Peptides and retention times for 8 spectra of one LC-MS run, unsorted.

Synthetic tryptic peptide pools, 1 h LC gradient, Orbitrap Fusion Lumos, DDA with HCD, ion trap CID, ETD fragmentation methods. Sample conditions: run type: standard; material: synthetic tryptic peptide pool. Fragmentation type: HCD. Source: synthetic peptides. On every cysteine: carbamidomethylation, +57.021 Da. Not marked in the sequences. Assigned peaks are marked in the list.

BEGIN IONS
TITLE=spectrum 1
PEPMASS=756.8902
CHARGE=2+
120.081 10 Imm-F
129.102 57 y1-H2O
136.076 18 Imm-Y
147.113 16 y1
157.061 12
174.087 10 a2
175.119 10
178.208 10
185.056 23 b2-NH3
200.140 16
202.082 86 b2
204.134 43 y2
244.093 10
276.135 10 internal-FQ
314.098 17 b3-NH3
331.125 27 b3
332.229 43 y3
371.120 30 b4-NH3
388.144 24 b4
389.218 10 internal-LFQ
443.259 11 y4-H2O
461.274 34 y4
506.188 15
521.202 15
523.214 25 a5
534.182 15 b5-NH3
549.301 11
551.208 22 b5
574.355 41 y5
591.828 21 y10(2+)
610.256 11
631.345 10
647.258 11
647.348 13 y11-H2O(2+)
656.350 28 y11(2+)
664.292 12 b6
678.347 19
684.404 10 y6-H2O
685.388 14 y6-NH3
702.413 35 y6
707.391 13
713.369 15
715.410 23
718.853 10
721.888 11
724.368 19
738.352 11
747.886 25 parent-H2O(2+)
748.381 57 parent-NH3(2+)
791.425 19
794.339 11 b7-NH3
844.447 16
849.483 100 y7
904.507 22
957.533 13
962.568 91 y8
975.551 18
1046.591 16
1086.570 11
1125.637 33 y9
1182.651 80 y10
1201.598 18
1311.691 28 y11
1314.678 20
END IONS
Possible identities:
- NSEGYLFQLEKGK: 99%
RT: 34.7 min

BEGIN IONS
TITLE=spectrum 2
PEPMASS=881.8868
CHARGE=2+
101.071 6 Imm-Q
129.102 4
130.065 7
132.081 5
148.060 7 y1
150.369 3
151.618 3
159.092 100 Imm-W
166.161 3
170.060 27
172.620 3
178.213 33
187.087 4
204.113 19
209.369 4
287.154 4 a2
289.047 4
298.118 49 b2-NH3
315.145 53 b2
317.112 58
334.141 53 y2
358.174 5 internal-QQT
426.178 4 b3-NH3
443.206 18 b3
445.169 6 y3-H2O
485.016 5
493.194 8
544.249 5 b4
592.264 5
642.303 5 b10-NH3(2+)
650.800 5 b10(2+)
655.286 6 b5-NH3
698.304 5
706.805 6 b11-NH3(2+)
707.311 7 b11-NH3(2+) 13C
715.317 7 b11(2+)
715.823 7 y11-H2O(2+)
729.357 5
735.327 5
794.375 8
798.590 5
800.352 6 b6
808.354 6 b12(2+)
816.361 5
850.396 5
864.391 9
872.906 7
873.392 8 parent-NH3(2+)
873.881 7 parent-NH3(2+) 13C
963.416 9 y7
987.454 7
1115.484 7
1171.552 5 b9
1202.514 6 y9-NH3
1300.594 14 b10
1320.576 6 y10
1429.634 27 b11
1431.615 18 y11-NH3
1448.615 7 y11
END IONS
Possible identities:
- WQQTQQNKEEEWE: 99%
RT: 26.3 min

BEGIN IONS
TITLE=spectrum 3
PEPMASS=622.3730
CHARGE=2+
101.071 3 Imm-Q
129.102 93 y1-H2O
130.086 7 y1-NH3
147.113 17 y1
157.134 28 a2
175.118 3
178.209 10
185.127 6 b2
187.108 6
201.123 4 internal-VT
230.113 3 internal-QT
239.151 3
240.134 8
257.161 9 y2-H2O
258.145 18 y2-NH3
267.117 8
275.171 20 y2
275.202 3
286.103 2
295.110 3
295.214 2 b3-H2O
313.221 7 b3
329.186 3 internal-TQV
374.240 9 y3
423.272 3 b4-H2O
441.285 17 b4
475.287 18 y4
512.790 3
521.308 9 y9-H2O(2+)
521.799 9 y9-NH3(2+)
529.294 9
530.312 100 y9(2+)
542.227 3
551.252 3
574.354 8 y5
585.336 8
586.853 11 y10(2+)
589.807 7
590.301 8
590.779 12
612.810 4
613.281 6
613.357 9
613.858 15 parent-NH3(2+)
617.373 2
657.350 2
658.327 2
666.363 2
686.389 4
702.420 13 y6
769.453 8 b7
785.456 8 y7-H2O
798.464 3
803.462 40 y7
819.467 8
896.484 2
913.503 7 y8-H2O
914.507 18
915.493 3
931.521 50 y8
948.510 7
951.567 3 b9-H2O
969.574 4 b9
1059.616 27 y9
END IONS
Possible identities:
- AIKQTQVTVQK: 99%
RT: 15.2 min

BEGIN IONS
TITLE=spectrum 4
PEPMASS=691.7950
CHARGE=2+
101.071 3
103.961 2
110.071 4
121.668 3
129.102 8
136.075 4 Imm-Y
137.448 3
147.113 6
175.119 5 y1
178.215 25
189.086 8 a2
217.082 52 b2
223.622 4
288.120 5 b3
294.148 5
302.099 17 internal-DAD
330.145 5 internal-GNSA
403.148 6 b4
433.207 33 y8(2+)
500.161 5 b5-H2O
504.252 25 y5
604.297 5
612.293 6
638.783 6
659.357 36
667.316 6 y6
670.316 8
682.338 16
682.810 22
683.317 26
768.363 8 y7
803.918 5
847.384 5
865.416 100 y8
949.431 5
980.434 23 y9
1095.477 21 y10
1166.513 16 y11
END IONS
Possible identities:
- TDADDPTYGNSAR: 99%
RT: 15.6 min

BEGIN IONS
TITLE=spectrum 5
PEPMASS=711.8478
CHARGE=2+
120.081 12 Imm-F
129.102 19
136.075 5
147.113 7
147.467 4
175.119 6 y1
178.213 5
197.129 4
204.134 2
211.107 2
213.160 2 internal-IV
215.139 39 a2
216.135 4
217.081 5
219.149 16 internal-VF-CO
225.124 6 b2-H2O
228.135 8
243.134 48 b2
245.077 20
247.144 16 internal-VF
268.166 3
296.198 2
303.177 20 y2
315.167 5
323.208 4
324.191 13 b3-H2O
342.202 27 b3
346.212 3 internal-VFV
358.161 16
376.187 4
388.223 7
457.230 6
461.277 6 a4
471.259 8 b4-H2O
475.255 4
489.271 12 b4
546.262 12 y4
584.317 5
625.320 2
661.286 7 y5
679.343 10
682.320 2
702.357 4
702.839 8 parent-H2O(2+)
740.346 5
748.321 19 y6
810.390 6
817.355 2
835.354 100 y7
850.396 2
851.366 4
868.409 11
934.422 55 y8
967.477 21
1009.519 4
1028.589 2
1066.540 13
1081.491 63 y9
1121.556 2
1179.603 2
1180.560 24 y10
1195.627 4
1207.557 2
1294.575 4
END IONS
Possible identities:
- EIVFVSSDQDQR: 99%
RT: 31.0 min

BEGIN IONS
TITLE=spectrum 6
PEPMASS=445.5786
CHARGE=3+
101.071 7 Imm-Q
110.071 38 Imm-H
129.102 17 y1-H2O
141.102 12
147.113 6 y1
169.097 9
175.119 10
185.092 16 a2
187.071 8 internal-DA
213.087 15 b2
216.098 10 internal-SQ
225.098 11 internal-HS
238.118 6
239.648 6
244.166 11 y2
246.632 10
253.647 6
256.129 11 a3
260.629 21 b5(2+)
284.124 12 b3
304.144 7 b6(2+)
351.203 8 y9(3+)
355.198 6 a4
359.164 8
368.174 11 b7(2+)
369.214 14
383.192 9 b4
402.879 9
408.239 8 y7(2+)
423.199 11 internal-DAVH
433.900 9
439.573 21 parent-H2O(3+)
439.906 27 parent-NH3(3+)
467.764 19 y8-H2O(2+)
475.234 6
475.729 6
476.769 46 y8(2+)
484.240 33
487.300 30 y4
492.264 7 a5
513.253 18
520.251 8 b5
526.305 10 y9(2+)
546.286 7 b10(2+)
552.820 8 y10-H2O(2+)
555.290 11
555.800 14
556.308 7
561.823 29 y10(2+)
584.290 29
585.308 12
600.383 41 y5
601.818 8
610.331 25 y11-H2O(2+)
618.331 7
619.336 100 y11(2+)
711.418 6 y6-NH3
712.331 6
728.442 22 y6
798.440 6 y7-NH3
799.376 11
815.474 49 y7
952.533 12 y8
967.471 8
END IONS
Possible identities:
- PDAVHSQLSRPK: 99%
RT: 14.2 min

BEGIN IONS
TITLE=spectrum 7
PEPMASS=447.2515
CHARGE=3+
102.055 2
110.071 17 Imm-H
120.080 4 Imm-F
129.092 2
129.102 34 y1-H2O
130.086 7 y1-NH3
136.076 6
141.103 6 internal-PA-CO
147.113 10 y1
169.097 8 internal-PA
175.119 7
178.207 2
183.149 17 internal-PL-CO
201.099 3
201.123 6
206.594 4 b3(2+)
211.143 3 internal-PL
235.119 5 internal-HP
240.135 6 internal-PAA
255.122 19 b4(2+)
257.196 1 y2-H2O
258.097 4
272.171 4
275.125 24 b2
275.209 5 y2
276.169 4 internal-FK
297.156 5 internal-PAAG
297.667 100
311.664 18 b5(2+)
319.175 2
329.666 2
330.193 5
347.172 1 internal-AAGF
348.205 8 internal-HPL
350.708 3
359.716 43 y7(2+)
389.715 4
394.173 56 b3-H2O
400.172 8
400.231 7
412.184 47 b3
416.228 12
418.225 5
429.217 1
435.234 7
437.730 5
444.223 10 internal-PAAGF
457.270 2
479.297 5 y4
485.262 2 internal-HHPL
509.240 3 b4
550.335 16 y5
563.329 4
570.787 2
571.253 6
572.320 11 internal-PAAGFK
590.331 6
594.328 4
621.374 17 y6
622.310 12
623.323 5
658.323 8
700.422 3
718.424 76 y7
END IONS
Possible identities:
- HHHPLPAAGFKK: 99%
RT: 12.9 min

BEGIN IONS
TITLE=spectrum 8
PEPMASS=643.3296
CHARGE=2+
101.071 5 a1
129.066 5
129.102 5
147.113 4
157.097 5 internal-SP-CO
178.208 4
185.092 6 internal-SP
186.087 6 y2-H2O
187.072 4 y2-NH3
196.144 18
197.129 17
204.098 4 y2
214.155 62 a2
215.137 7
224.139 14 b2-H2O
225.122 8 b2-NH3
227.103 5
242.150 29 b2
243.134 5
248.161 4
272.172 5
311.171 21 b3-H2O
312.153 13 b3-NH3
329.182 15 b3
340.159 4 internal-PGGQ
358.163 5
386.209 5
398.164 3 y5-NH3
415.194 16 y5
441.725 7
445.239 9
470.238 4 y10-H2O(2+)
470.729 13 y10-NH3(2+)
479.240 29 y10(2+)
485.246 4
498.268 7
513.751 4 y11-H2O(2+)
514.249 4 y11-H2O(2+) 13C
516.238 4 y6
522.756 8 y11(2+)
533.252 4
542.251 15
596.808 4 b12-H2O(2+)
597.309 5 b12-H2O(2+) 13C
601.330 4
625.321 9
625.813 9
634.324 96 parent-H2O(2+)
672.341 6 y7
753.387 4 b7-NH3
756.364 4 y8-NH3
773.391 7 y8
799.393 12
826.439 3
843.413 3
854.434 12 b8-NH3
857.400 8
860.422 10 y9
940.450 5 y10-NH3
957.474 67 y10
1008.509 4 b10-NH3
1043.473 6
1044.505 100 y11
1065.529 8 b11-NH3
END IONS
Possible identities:
- QISPSTRTPGGQG: 99%
RT: 16.4 min